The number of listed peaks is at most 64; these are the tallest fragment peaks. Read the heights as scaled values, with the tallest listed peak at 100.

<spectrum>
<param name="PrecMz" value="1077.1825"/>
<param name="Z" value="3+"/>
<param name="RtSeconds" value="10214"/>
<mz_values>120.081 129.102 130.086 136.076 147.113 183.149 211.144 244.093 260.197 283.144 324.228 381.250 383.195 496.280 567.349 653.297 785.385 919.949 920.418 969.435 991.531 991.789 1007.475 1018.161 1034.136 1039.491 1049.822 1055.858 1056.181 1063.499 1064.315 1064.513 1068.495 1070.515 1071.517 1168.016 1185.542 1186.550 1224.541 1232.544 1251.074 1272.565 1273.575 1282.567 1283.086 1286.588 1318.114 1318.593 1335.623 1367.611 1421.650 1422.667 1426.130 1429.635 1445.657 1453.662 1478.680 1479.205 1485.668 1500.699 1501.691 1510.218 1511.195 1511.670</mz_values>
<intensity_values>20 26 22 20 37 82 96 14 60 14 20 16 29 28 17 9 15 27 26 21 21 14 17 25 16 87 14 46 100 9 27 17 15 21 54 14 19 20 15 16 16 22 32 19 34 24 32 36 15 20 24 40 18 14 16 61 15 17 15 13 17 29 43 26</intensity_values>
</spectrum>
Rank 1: LPIGDVATQYFADRDM[+15.9949]FC[+57.0215]AGRVPEEDLK
Confidence: 0.90
PTMs: oxidation on M16 and carbamidomethylation on C18; Formula: C141H217N37O46S2; Source protein: T-complex protein 1 subunit eta (CCT7, Q99832); Neutral mass: 3228.526 Da
Explained peaks:
mz,ion
120.081,Imm-F
129.102,y1-H2O
130.086,y1-NH3
136.076,Imm-Y
147.113,y1
183.149,a2
211.144,b2
260.197,y2
324.228,b3
381.250,b4
383.195,int. PIGD
496.280,b5
969.435,y25 3+
1039.491,y27 3+
1071.517,p-NH3 3+
1168.016,y19 2+
1273.575,y21-H2O 2+
1282.567,y21 2+
1318.114,y22 2+
1367.611,y23 2+
1453.662,y25 2+
1485.668,b26 2+
1501.691,y26-NH3 2+
1510.218,y26 2+

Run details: The sample was taken from Homo sapiens. Conditions of this sample: method: Q Exactive, LC-MS/MS. The digest was prepared with trypsin. Frag. method: HCD.